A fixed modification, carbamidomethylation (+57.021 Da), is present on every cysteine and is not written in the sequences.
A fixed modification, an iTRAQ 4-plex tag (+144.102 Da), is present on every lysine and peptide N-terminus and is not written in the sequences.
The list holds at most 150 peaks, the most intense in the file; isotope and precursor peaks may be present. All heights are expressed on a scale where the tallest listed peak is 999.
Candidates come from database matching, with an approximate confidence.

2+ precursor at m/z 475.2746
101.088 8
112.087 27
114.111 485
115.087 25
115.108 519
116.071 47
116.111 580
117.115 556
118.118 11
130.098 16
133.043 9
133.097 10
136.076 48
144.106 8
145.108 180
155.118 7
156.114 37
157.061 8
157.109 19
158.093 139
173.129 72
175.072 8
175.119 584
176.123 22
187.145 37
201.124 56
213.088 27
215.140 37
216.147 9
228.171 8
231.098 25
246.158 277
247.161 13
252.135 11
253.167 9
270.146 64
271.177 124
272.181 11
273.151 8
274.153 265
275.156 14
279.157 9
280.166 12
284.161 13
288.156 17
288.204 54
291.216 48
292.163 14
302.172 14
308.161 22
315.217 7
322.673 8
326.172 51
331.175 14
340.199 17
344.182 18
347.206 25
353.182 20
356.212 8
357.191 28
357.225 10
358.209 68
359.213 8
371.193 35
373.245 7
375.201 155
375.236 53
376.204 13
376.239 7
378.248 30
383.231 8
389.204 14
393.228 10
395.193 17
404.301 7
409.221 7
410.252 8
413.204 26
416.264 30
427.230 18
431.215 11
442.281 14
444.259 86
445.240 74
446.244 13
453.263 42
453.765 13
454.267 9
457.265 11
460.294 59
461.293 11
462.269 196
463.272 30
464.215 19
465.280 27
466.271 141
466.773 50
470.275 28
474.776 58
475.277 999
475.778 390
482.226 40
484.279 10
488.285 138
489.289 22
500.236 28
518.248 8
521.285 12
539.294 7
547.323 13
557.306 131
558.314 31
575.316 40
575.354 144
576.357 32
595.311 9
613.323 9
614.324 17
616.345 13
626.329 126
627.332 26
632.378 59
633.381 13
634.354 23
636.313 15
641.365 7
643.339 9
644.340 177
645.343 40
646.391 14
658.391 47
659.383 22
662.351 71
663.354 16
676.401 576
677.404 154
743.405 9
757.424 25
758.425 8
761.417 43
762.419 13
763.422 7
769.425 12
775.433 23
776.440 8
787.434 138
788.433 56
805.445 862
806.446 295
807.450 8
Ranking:
#1 ETLSSIR [likely, 80%]
#2 ETLSSLR [long shot, 15%]
#3 ETISSLR [long shot, 5%]
Precursor neutral mass: 948.535 Da
Interpreted peaks (best match): y1 (175.12), y2 (288.20), y3 (375.24), y4 (462.27), y5 (575.35), y6 (676.40), b1 (274.15), b2 (375.20), b3 (488.29), b4 (575.32), b5 (662.35), b6 (775.43), y1-H2O (157.11), y1-NH3 (158.09), y2-NH3 (271.18), y3-H2O (357.23), y3-NH3 (358.21), y4-H2O (444.26), y4-NH3 (445.24), y6-H2O (658.39), b2-H2O (357.19), b3-H2O (470.28), b4-H2O (557.31), b5-H2O (644.34), b6-H2O (757.42), a1 (246.16), a2 (347.21), a3 (460.29), a4 (547.32), a5 (634.35), precursor-H2O++ (466.27), precursor++ (475.28), internal SS-H2O (157.06), internal LS-CO (173.13), internal SS (175.07), internal TL-CO (187.15), internal LS (201.12), internal TL (215.14), internal LSS-H2O (270.15), internal TLS-H2O (284.16), internal LSS (288.16), internal TLS (302.17), internal TLSS (389.20), imm. R-NH3 (112.09), cleaved tag (145.11), tag reporter (114.11), tag reporter (115.11), tag reporter (116.11), tag reporter (117.12), tag reporter isotope (118.12), y1 isotope (176.12), a1 isotope (247.16), y2-NH3 isotope (272.18), b1 isotope (275.16), y3-NH3 isotope (359.21), b2 isotope (376.20), y3 isotope (376.24), y4-NH3 isotope (446.24), a3 isotope (461.29), y4 isotope (463.27), precursor-H2O++ isotope (466.77), precursor++ isotope (475.78), b3 isotope (489.29), b4-H2O isotope (558.31), y5 isotope (576.36), b5-H2O isotope (645.34), b5 isotope (663.35), y6 isotope (677.40), b6-H2O isotope (758.43), b6 isotope (776.44)

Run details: The origin of the sample is Mus musculus. Experimental condition: material: sperm; itraq mix: Cmtm4 knockout and wild type. The protease used was trypsin. Analysis was carried out on Q Exactive.